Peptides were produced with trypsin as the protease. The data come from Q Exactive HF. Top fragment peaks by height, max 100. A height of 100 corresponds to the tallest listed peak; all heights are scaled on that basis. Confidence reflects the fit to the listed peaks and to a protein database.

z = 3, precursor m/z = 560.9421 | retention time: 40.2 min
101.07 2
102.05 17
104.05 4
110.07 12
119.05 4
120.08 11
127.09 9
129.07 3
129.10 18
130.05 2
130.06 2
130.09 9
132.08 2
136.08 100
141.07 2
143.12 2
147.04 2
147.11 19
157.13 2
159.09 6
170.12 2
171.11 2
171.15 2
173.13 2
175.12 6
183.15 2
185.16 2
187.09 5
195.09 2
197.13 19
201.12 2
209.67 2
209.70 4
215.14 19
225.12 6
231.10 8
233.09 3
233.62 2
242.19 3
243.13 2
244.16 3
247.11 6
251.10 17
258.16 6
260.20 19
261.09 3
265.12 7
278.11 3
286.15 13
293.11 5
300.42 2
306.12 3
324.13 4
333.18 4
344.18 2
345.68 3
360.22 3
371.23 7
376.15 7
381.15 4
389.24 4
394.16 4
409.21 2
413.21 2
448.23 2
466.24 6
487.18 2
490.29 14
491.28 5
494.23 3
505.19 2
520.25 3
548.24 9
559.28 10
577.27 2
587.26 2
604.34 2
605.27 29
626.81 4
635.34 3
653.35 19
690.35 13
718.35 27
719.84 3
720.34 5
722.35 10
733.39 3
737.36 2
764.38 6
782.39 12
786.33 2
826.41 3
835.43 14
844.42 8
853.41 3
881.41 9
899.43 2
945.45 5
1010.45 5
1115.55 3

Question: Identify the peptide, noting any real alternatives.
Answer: ELGEHGLYEYTELK 0.99

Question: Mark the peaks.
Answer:
ion	m/z
y1 +K	147.11
y2 +L	260.20
y3 +E	389.24
y4 +T	490.29
y5 +Y	653.35
y6 +E	782.39
y7 +Y	945.45
y9 +GL	1115.55
y10^2+ +H	626.81
y12^2+ +GE	719.84
b2 +EL	243.13
b8	899.43
y1-H2O	129.10
y1-NH3	130.09
y2-H2O	242.19
y3-H2O	371.23
y5-H2O	635.34
y6-H2O	764.38
b2-H2O	225.12
b5-H2O	548.24
b6-H2O	605.27
b7-H2O	718.35
b8-H2O	881.41
b9-H2O	1010.45
b10-H2O^2+	587.26
a1	102.05
a2	215.14
internal LG-CO	143.12
internal LG	171.11
internal HG	195.09
internal TE	231.10
internal YT-H2O	247.11
internal YT	265.12
internal YE	293.11
internal GEH-H2O	306.12
internal GEH	324.13
internal TEL	344.18
internal EYT-H2O	376.15
internal GEHG	381.15
internal EYT	394.16
Imm-H	110.07
Imm-Y	136.08
y12^2+ isotope	720.34

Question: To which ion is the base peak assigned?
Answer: m/z 136.08 is assigned as Imm-Y, that is, the immonium ion of tyrosine.